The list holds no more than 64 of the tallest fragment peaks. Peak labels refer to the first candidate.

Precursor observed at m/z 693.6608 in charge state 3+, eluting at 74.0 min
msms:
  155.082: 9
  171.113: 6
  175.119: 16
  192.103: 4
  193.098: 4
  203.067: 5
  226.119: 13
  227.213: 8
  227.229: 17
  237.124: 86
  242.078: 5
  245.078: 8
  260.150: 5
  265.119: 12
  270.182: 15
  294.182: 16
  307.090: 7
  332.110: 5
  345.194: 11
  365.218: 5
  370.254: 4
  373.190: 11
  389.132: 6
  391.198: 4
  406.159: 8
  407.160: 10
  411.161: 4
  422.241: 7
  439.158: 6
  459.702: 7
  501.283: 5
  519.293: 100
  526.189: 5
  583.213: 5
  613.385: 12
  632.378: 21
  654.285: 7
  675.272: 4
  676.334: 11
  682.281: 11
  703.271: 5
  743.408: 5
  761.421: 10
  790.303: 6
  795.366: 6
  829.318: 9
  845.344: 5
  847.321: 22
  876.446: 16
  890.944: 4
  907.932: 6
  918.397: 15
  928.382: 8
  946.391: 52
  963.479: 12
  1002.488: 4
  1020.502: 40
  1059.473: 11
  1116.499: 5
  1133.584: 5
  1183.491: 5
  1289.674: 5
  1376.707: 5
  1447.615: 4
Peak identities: 294.182 is y2; 365.218 is y3; 422.241 is y4; 519.293 is y5; 260.150 is y5²⁺; 632.378 is y6; 761.421 is y7; 876.446 is y8; 963.479 is y9; 1020.502 is y10; 1133.584 is y11; 1289.674 is y13; 1376.707 is y14; 907.932 is y18²⁺; 265.119 is b2; 703.271 is b6; 790.303 is b7; 847.321 is b8; 946.391 is b9; 1059.473 is b10; 1116.499 is b11; 743.408 is y7-H2O; 1002.488 is y10-H2O; 829.318 is b8-H2O; 928.382 is b9-H2O; 237.124 is a2; 675.272 is a6; 918.397 is a9; 155.082 is internal PG; 171.113 is internal IG; 203.067 is internal SD; 226.119 is internal PGA; 245.078 is internal DE; 270.182 is internal GVI; 332.110 is internal SDE; 373.190 is internal PGAF; 389.132 is internal GSDE; 411.161 is internal ADHS; 439.158 is internal DADH
Possible sequences:
1) TYDADHSGVIGSDELPGAFK (0.99)
PTMs: none
Monoisotopic mass: 2077.9593 Da
Precursor error: +0.6 ppm
Share of listed intensity explained: 76%
Cleavages seen: 14 of 19
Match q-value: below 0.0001
Taxon: Danio rerio
Measured neutral mass: 2077.961 Da

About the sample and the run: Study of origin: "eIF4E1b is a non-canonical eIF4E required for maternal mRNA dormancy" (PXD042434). The sample originates from Danio rerio. Anti-GFP agarose immunoprecipitation from oocyte or embryo lysates, on-bead tryptic digestion; nanoLC (PepMap C18, 120 min gradient) on Orbitrap Exploris 480 or Orbitrap Eclipse with FAIMS, data-dependent acquisition. Proteolysis was carried out with trypsin. Fragmentation: HCD.